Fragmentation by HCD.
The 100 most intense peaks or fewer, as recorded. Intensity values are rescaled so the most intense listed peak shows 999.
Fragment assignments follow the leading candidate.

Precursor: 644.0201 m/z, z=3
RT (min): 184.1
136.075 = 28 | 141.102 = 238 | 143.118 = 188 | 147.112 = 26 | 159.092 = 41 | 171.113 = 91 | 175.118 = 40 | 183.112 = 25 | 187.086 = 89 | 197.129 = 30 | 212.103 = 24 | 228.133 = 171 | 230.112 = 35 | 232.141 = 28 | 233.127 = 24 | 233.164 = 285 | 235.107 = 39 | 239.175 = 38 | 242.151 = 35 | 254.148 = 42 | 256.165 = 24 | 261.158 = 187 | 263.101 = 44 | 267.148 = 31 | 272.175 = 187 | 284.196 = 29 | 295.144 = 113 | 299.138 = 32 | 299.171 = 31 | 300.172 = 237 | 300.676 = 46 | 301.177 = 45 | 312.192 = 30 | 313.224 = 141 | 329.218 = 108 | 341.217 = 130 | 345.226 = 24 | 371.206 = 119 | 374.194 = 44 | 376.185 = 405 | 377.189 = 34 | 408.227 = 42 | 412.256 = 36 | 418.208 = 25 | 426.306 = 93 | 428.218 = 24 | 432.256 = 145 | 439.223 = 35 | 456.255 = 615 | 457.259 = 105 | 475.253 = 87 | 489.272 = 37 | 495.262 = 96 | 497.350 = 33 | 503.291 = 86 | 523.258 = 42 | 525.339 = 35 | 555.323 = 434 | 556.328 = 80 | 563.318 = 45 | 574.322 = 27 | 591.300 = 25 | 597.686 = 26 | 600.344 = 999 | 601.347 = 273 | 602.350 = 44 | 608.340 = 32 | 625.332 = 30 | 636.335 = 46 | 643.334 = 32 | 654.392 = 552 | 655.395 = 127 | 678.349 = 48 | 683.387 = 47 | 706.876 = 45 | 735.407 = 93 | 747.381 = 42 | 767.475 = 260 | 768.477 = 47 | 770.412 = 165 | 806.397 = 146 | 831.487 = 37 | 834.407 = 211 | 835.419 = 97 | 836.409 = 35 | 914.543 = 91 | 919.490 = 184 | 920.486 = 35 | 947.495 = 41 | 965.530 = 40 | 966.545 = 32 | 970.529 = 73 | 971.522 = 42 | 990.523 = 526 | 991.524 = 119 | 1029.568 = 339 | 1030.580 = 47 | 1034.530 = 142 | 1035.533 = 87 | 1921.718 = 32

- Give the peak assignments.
  a2+ = 143.118, b2+ = 171.113, y1+ = 175.118, b3+ = 228.133, y2+ = 232.141, internal LAA = 256.165, internal IGL = 284.196, a4+ = 313.224, b4+ = 341.217, y3+ = 345.226, y7++ = 374.194, y4+ = 432.256, y5+ = 503.291, b6+ = 525.339, y6+ = 600.344, y6+ M+1 = 601.347, y6+ M+2 = 602.350, y7-CH4SO+ = 683.387, y7+ = 747.381, y8-CH4SO+ = 770.412, y8+ = 834.407, y9+ = 947.495, b11-H2O+ = 965.530, y10-CH4SO+ = 970.529, y10+ = 1034.530, y10+ M+1 = 1035.533

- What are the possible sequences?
  GIGLLAAATQSLSM(+15.99)PASLGR (very high)

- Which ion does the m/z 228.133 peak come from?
  The peak at m/z 228.133 comes from b3+, that is, the first 3 residues (GIG), charge 1+.

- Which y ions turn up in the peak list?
  y1, y2, y3, y4, y5, y6, y7, y8, y9 and y10.

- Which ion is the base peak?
  The identity of the m/z 600.344 peak is y6+: the last 6 residues (PASLGR), charge 1+.

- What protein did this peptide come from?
  Matrin-3 (MATR3, P43243), residues 25 to 44.